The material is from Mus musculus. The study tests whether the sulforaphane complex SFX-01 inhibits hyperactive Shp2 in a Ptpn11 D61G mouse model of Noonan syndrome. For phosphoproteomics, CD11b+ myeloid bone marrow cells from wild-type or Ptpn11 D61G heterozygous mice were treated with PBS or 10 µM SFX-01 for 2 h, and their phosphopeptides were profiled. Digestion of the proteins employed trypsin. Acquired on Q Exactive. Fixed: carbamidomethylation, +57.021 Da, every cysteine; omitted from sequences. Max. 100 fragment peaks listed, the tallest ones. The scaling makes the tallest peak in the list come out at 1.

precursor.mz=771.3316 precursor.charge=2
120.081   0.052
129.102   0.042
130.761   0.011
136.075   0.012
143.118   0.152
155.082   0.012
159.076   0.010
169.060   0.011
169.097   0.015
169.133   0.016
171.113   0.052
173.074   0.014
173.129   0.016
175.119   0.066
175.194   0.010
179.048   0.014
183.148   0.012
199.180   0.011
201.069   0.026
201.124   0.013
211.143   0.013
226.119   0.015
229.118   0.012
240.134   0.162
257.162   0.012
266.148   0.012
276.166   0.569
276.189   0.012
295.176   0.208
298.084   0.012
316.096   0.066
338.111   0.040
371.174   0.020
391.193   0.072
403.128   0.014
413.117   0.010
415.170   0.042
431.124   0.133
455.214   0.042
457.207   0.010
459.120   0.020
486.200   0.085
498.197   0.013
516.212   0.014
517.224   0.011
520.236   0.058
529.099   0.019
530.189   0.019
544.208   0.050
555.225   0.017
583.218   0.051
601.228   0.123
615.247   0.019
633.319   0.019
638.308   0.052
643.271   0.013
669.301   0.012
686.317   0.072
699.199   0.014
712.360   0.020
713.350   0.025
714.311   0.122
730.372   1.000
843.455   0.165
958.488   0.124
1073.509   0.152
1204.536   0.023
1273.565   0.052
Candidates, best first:
  AVS[Phospho]MDDIPIEDTR (near certain)
Mods: phosphorylation on S3
Monoisotopic mass: 1540.6480 Da
Mass error: +0.4 ppm
Bond coverage: 11 of 12
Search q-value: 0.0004
Taxon: Mus musculus
Fragment matches: [(143.118, "a2"), (171.113, "b2"), (175.119, "y1"), (183.148, "internal IP-28"), (201.124, "internal DI-28"), (211.143, "internal IP"), (229.118, "internal DI"), (240.134, "b3-98"), (276.166, "y2"), (338.111, "b3"), (371.174, "b4-98"), (391.193, "y3"), (455.214, "internal PIED"), (486.200, "b5-98"), (520.236, "y4"), (529.099, "internal S[Phospho]MDD"), (601.228, "b6-98"), (633.319, "y5"), (699.199, "b6"), (712.360, "y6-18"), (713.350, "y6-17"), (714.311, "b7-98"), (730.372, "y6"), (843.455, "y7"), (958.488, "y8"), (1073.509, "y9"), (1273.565, "y11-98")]